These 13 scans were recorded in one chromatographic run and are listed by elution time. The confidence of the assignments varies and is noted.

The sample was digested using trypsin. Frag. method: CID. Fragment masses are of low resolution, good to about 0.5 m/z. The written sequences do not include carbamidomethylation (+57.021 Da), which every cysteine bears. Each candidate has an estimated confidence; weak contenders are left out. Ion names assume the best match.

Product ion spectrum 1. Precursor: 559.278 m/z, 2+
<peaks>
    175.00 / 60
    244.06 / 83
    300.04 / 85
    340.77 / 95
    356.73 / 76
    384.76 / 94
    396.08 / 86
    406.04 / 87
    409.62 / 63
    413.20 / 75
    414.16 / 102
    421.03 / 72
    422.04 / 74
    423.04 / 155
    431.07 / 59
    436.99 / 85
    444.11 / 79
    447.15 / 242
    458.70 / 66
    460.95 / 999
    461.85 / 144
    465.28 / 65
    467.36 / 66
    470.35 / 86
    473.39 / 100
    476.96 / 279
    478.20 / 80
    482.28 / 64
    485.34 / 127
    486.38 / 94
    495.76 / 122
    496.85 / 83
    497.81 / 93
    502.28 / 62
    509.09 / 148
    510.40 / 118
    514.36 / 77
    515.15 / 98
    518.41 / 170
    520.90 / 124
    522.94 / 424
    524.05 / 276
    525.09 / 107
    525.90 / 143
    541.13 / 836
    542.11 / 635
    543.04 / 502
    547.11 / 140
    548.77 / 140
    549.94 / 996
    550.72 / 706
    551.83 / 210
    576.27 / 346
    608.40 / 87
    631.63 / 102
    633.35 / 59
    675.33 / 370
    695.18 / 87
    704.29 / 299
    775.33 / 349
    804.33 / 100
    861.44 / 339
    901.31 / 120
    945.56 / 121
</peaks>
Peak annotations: 244.06 (y3-NH3); 414.16 (b5); 467.36 (b6-H2O); 473.39 (y11(2+)); 485.34 (b6); 518.41 (y6); 549.94 (precursor-H2O(2+)); 633.35 (y7); 704.29 (y8); 775.33 (y9); 945.56 (y11)
Best candidate: ATGLAADEGAGGK
Estimated probability: 80%

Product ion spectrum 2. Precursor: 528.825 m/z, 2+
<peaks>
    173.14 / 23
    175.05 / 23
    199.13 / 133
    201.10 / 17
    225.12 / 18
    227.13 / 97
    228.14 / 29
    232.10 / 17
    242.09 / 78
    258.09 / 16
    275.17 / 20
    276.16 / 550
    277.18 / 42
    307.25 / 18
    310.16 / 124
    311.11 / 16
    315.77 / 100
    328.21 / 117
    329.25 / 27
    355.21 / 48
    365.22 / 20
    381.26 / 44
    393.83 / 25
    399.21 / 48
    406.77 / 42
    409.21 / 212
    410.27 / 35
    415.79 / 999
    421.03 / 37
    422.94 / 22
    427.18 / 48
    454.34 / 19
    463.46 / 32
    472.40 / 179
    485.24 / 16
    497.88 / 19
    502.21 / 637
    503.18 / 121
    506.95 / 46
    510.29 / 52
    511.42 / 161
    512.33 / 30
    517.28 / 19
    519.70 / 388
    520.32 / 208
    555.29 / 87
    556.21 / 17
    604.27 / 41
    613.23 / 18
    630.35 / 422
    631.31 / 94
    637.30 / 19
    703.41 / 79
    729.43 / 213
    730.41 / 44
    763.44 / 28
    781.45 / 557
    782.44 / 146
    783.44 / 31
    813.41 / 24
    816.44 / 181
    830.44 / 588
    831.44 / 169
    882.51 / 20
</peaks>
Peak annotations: 175.05 (y1); 199.13 (a2); 227.13 (b2); 276.16 (y2); 310.16 (b3-H2O); 315.77 (y5(2+)); 328.21 (b3); 409.21 (b4-H2O); 410.27 (b4-H2O isotope); 415.79 (y7(2+)); 427.18 (b4); 472.40 (y8(2+)); 502.21 (y4); 503.18 (y4 isotope); 519.70 (precursor-H2O(2+)); 555.29 (b5); 556.21 (b5 isotope); 630.35 (y5); 631.31 (y5 isotope); 729.43 (y6); 730.41 (y6 isotope); 763.44 (b7-H2O); 781.45 (b7); 782.44 (b7 isotope); 813.41 (y7-NH3); 830.44 (y7); 831.44 (y7 isotope); 882.51 (b8)
Best candidate: LITVKPETR
Estimated probability: 95%
Chemical formula: C47H85N13O14

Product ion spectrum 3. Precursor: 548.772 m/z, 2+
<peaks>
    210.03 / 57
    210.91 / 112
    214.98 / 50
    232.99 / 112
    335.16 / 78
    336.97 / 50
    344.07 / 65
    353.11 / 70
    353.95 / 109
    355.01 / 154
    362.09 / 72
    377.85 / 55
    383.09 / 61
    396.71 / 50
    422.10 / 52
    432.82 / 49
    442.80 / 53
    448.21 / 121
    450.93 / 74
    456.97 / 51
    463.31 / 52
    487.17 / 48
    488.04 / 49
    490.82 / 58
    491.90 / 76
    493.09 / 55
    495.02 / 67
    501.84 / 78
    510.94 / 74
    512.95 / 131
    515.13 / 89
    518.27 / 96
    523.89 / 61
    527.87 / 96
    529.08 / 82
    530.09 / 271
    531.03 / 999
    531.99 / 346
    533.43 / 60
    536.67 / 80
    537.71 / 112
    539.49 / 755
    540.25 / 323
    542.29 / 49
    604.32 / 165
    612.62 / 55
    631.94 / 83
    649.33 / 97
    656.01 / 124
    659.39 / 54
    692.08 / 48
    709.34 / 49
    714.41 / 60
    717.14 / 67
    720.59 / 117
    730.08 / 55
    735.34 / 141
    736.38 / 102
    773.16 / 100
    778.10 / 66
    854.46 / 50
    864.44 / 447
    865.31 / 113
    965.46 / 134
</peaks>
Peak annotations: 214.98 (b2-H2O); 232.99 (b2); 335.16 (y3); 344.07 (b3-H2O); 362.09 (b3); 432.82 (y8(2+)); 448.21 (y4); 493.09 (b4); 539.49 (precursor-H2O(2+)); 604.32 (y6); 649.33 (b6); 735.34 (y7); 864.44 (y8); 865.31 (y8 isotope); 965.46 (y9)
Best candidate: MTEMGVITSK
Estimated probability: 95%
Chemical formula: C45H81N11O16S2

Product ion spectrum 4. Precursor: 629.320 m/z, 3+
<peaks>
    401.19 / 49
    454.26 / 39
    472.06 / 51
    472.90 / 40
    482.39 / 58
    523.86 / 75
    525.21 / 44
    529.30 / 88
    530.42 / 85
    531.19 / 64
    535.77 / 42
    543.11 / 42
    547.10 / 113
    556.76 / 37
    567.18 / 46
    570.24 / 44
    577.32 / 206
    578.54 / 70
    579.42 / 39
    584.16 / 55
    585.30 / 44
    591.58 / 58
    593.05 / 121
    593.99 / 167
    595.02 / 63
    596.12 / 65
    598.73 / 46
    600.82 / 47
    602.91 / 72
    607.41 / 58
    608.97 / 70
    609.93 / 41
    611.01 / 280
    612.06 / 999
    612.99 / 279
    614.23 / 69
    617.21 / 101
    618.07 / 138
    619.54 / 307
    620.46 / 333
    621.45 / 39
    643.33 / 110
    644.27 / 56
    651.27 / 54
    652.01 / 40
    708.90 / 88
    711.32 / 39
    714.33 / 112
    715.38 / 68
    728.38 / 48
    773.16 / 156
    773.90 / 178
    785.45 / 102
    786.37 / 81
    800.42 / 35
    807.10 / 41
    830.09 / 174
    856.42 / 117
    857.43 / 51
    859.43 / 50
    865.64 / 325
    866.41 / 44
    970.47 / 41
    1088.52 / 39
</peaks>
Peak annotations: 577.32 (y15(3+)); 593.99 (y10-H2O(2+)); 602.91 (y10(2+)); 708.90 (y12(2+)); 714.33 (y6-NH3); 715.38 (y6-NH3 isotope); 830.09 (y14(2+)); 856.42 (b16(2+) or y15-H2O(2+)); 865.64 (y15(2+))
Best candidate: GVALEDPKTEDLSQEVR
Estimated probability: 99%
Chemical formula: C79H132N22O31

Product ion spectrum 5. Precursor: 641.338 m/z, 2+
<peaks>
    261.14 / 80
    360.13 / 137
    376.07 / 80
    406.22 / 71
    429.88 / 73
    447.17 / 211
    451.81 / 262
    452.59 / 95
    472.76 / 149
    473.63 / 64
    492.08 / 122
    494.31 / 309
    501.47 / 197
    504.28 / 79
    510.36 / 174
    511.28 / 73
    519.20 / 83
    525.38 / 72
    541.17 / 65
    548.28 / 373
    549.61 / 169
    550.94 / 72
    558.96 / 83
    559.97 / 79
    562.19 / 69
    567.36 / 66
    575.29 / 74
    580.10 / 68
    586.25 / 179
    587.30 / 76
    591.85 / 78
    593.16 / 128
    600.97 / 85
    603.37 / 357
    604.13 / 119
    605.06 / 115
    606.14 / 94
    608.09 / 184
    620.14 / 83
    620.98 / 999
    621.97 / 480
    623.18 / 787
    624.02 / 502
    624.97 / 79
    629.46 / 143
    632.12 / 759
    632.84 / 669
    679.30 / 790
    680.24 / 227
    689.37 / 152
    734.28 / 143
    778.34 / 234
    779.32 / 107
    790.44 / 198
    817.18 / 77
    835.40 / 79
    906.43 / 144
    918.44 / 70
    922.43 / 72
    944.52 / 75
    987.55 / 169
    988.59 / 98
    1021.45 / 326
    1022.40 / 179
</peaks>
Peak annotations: 406.22 (y4); 492.08 (b4); 510.36 (y10(2+)); 519.20 (y5); 575.29 (b5-H2O); 593.16 (b5); 689.37 (y7); 790.44 (y8); 918.44 (y9)
Best candidate: FDTQTGLLTGTK
Estimated probability: 90%
Chemical formula: C56H92N14O20

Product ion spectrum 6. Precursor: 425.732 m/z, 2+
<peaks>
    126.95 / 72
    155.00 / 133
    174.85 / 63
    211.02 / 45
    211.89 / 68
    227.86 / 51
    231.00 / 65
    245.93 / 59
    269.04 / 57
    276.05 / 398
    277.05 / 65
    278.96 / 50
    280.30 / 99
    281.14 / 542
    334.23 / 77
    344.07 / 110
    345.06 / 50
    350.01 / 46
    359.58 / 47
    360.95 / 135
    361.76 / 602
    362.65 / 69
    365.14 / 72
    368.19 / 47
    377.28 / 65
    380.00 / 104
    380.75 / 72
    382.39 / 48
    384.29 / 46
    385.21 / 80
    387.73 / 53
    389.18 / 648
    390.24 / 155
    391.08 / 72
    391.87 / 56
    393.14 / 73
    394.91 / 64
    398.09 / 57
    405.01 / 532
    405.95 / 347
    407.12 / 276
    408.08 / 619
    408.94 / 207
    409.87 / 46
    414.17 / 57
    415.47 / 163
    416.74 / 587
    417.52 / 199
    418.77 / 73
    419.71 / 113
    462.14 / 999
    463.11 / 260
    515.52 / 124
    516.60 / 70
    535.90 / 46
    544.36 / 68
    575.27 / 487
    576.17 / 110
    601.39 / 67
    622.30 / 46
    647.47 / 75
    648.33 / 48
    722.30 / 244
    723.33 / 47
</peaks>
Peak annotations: 276.05 (y2 or b3); 361.76 (y5(2+)); 389.18 (b4); 390.24 (b4 isotope); 416.74 (precursor-H2O(2+)); 462.14 (y3); 463.11 (y3 isotope); 575.27 (y4); 576.17 (y4 isotope); 722.30 (y5); 723.33 (y5 isotope)
Best candidate: GAFLWTR
Estimated probability: 40%

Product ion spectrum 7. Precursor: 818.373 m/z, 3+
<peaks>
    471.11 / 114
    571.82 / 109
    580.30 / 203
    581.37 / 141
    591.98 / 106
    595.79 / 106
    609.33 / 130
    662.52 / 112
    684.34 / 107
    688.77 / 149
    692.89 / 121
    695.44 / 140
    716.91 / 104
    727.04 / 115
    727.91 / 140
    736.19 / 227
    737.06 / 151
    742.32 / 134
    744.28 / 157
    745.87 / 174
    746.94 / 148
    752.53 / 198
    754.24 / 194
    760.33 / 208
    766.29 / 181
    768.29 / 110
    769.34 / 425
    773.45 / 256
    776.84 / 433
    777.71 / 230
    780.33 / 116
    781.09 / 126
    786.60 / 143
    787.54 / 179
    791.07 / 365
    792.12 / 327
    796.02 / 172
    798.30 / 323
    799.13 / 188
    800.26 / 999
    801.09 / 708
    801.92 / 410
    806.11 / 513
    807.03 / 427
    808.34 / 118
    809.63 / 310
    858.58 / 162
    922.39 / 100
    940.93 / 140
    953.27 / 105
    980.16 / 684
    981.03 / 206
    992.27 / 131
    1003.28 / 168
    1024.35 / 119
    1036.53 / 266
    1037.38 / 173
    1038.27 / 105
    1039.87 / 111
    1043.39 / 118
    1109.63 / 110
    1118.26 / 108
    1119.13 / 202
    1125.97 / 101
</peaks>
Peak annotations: nothing assigned
Best candidate: unassigned

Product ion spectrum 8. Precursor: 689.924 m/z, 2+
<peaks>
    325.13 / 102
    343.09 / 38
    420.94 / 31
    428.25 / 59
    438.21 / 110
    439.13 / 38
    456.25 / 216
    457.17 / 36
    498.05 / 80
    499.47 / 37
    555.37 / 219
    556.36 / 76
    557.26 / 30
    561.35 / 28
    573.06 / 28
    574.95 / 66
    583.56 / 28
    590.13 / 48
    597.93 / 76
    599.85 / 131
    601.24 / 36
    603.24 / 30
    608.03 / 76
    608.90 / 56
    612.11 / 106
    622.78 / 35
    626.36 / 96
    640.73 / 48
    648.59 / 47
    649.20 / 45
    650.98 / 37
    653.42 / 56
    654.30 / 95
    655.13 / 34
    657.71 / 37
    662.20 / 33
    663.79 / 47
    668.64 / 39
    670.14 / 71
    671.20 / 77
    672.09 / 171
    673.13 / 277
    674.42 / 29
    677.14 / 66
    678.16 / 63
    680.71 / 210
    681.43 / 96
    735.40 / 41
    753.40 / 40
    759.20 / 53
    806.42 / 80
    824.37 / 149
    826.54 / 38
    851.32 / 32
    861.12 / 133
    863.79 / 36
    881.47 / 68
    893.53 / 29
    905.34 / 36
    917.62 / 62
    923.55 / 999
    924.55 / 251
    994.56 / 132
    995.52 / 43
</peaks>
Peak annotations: 428.25 (a5); 438.21 (b5-H2O); 439.13 (b5-H2O isotope); 456.25 (b5); 457.17 (b5 isotope); 498.05 (y10(2+)); 555.37 (y5); 556.36 (y5 isotope); 626.36 (y6); 654.30 (y13(2+)); 680.71 (precursor-H2O(2+)); 735.40 (b8-H2O); 753.40 (b8); 806.42 (b9-H2O); 824.37 (b9); 826.54 (y8); 881.47 (b10); 923.55 (y9); 924.55 (y9 isotope); 994.56 (y10); 995.52 (y10 isotope)
Best candidate: ALSLAPSLAGPLLR
Estimated probability: 99%
Chemical formula: C63H111N17O17

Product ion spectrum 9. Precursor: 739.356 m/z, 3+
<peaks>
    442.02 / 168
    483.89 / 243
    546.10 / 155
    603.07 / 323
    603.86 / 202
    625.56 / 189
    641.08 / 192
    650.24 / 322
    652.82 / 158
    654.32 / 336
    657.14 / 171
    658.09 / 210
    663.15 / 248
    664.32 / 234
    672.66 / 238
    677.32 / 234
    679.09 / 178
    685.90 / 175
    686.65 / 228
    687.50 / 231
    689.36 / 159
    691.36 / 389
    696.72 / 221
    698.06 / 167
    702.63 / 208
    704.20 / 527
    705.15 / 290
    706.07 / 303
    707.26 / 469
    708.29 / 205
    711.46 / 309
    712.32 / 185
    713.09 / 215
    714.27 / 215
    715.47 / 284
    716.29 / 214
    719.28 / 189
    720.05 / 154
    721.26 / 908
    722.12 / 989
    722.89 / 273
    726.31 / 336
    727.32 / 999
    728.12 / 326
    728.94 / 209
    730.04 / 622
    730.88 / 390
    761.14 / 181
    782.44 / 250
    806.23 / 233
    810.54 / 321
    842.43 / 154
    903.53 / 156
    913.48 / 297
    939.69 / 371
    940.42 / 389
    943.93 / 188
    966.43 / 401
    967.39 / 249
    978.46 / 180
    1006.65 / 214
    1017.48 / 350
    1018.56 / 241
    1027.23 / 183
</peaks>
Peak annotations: nothing assigned
Best candidate: no peptide assigned

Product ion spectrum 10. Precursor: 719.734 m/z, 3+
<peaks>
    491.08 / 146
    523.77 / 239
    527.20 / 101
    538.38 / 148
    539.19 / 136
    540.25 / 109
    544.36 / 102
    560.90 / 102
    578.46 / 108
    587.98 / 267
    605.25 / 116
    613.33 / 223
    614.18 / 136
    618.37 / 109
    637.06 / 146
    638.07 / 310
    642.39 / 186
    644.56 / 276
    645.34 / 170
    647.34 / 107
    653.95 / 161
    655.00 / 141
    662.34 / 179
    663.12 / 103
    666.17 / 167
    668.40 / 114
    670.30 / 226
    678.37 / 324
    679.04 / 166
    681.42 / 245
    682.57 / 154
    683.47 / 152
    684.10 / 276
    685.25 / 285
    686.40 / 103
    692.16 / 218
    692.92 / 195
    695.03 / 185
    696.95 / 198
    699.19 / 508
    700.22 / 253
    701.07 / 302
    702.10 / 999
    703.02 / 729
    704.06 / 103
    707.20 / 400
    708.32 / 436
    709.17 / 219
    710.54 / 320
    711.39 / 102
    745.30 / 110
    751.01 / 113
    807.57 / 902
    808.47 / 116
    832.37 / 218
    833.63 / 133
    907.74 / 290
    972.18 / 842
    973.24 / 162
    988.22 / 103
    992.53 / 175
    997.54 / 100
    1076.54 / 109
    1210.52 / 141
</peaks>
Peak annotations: 523.77 (y10(2+)); 544.36 (b5); 587.98 (y11(2+)); 644.56 (y12(2+)); 751.01 (y14(2+)); 807.57 (y15(2+)); 907.74 (y17(2+)); 972.18 (y18(2+))
Best candidate: DVETVINVLQPGPIGIVEHK
Estimated probability: 90%
Chemical formula: C97H161N25O30

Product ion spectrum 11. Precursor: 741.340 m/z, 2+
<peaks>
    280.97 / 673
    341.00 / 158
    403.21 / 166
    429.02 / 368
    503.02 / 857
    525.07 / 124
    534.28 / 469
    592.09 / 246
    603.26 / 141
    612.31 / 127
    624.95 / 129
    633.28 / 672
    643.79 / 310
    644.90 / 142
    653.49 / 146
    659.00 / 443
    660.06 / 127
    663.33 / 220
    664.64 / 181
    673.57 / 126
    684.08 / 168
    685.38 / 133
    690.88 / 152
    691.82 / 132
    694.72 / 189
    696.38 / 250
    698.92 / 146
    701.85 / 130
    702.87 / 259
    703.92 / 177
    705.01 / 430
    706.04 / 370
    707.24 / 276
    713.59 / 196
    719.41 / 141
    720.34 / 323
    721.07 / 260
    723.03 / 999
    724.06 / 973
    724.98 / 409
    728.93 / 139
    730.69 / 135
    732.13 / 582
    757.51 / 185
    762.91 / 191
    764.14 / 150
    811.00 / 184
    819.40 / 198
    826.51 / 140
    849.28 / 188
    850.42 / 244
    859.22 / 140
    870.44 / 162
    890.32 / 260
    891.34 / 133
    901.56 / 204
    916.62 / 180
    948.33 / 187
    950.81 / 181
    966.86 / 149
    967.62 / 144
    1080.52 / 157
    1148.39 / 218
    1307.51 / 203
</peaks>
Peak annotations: 403.21 (y3); 534.28 (y4); 592.09 (b5); 612.31 (y11(2+)); 633.28 (y5); 663.33 (b6); 720.34 (b7); 732.13 (precursor-H2O(2+)); 819.40 (y7); 849.28 (b8); 890.32 (y8); 891.34 (y8 isotope); 948.33 (b9); 1307.51 (b12)
Best candidate: (pyro)-QFFGEAGEVMDIR
Estimated probability: 95%
Chemical formula: C66H96N16O21S

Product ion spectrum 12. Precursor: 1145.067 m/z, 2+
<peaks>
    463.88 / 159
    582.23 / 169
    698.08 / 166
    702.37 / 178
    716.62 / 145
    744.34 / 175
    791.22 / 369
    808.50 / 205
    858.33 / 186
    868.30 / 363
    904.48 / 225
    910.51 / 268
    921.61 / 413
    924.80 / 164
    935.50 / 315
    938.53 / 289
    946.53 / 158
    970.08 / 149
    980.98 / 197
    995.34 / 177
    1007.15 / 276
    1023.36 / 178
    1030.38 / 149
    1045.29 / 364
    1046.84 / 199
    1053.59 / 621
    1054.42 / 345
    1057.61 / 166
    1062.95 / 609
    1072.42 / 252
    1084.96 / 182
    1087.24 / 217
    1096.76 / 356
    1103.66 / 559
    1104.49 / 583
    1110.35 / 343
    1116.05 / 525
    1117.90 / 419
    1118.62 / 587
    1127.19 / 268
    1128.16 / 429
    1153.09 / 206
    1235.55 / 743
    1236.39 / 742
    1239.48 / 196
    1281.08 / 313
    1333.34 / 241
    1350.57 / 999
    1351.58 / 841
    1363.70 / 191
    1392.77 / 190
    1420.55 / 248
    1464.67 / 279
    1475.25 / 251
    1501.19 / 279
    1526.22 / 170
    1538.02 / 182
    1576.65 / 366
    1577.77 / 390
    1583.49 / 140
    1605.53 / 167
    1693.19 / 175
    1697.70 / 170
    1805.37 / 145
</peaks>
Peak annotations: nothing assigned
Best candidate: not identified

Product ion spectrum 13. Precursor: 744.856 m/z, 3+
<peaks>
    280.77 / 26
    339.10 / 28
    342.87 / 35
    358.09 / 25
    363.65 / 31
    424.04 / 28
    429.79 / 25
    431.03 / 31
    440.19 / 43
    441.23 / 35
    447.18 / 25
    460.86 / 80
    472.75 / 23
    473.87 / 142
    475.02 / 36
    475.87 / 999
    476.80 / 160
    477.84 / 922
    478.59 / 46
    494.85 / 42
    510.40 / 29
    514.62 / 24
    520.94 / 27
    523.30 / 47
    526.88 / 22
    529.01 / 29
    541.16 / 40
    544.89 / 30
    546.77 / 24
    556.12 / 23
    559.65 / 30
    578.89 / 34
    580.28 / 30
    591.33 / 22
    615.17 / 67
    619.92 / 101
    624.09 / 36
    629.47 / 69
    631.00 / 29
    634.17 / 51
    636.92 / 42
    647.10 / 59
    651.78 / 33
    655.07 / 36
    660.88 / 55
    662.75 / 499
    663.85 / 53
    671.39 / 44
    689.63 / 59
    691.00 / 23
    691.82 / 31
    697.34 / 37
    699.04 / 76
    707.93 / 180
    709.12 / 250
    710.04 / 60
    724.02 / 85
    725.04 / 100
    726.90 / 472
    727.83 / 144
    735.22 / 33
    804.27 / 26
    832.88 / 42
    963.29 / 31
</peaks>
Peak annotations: nothing assigned
Best candidate: not identified